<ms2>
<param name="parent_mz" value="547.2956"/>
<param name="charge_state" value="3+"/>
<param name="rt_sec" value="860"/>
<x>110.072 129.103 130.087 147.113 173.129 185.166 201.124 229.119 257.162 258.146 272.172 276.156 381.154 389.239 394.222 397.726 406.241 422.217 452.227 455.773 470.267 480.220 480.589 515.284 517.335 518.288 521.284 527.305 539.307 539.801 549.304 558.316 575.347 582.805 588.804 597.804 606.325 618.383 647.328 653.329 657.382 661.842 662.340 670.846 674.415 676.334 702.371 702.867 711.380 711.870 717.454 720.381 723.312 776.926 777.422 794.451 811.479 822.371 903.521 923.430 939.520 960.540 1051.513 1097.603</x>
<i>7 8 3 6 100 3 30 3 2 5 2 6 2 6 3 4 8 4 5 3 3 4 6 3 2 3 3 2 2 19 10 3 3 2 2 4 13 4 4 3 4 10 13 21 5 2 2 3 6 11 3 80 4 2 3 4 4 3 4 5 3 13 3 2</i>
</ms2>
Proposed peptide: SLVENHGGEVTKLEK, 99%
Modifications: none
Calculated monoisotopic mass: 1638.8577 Da
Error: +4.4 ppm
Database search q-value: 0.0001
Stretches of unproven order: G8-E9
Explained peaks:
m/z 110.072: imm(H)
m/z 129.103: y1-H2O
m/z 130.087: y1-NH3
m/z 147.113: y1
m/z 173.129: a2
m/z 201.124: b2
m/z 229.119: int(VE)
m/z 258.146: y2-H2O
m/z 276.156: y2
m/z 381.154: int(ENH)
m/z 389.239: y3
m/z 480.220: int(VENH)
m/z 480.589: y13 3+
m/z 517.335: y4
m/z 518.288: y14 3+
m/z 549.304: y10 2+
m/z 606.325: y11 2+
m/z 618.383: y5
m/z 661.842: y12-H2O 2+
m/z 662.340: y12-NH3 2+
m/z 670.846: y12 2+
m/z 711.380: y13-H2O 2+
m/z 711.870: y13-NH3 2+
m/z 717.454: y6
m/z 720.381: y13 2+
m/z 776.926: y14 2+
m/z 777.422: y14 2+ M+1
m/z 903.521: y8
m/z 923.430: b9
m/z 960.540: y9
m/z 1097.603: y10

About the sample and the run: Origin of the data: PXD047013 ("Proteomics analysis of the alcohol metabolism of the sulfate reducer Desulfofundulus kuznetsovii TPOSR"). This sample is of Desulfofundulus sp. TPOSR origin. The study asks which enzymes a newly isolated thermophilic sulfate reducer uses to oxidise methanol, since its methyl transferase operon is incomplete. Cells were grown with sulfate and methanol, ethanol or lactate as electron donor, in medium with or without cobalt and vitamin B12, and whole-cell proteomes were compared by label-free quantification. Sample conditions: strain: TPOSR (DSM 110707); genome: GCF_011393055.1; material: cells; treatment: lactate (20 mM) as electron donor; time: mid-exponential phase. Protease used: trypsin. Peptides were fragmented with HCD and the spectra were recorded on Orbitrap Exploris 480.